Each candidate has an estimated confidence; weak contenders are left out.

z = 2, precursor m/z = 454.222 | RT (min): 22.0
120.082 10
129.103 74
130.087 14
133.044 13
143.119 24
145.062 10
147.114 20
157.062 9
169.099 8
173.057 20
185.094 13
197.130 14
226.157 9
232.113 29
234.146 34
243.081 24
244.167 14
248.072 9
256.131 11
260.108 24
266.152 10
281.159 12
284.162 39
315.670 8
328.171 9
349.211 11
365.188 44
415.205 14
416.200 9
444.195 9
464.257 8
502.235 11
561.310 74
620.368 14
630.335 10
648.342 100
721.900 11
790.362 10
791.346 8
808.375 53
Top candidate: VC[+57.0215]SPVMSK, 99%
PTMs: carbamidomethylation on C2
Theoretical neutral mass: 906.4303 Da
Share of listed intensity explained: 78%
Observed mass: 906.429 Da
What each peak is:
120.082 10 unknown
129.103 74 y1-18
130.087 14 y1-17
133.044 13 immonium C(cam)
143.119 24 unknown
145.062 10 unknown
147.114 20 y1
157.062 9 unknown
169.099 8 unknown
173.057 20 unknown
185.094 13 int. SP
197.130 14 int. PV
226.157 9 unknown
232.113 29 a2
234.146 34 y2
243.081 24 unknown
244.167 14 unknown
248.072 9 int. C[+57.0215]S
256.131 11 unknown
260.108 24 b2
266.152 10 int. SPV-18
281.159 12 y5^2
284.162 39 int. SPV
315.670 8 y6-18^2
328.171 9 int. PVM
349.211 11 unknown
365.188 44 y3
415.205 14 int. SPVM
416.200 9 a4
444.195 9 b4
464.257 8 y4
502.235 11 unknown
561.310 74 y5
620.368 14 unknown
630.335 10 y6-18
648.342 100 y6
721.900 11 unknown
790.362 10 y7-18
791.346 8 y7-17
808.375 53 y7

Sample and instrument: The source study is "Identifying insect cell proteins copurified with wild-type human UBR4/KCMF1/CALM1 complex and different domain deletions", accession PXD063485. Organism: Trichoplusia ni. Sample details: strain: High Five cells; material: purified recombinant human UBR4/KCMF1/CALM1 complex with copurified insect proteins; extract: HisTrap affinity and size-exclusion purification. Digestion protease: trypsin. Fragmentation: HCD; instrument: Orbitrap Exploris 480.